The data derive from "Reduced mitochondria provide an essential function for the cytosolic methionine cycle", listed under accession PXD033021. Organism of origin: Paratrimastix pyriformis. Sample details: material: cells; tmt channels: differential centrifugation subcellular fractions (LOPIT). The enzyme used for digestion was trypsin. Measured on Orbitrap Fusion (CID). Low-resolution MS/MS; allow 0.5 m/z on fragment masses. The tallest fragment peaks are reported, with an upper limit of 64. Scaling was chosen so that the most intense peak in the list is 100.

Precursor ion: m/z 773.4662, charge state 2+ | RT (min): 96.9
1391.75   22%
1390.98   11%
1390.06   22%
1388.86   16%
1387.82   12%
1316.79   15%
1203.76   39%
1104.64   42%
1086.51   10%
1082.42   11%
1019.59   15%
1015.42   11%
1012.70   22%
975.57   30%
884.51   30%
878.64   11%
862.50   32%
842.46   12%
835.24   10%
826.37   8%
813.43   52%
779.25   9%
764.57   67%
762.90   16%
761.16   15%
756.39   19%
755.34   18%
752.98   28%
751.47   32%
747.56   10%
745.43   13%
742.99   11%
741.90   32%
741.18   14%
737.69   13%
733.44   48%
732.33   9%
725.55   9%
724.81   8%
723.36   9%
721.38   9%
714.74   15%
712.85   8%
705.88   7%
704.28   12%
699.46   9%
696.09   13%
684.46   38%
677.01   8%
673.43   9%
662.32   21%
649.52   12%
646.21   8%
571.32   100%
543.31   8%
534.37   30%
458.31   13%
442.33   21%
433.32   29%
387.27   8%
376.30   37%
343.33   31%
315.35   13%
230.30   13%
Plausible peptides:
- (+229.16)-LVELEAQTGK(+229.16), probability 0.99
Formula: C63[13C]8H122N14[15N]2O21 | Mass error: -0.1 ppm | Matched intensity: 54% | Bonds covered: 9 of 9 | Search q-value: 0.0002 | Precursor neutral mass: 1544.918 Da | Residues the ladder does not order: none
Marked peaks: 571.32 [b3]; 764.57 [prec-H2O 2+]; 813.43 [b5]; 733.44 [y5]; 1104.64 [y8]; 1203.76 [y9]; 684.46 [b4]; 376.30 [y1]; 862.50 [y6]; 343.33 [b1]; 534.37 [y3]; 884.51 [b6]; 975.57 [y7]; 433.32 [y2]; 1012.70 [b7]; 442.33 [b2]; 662.32 [y4]; 315.35 [a1]; 543.31 [a3]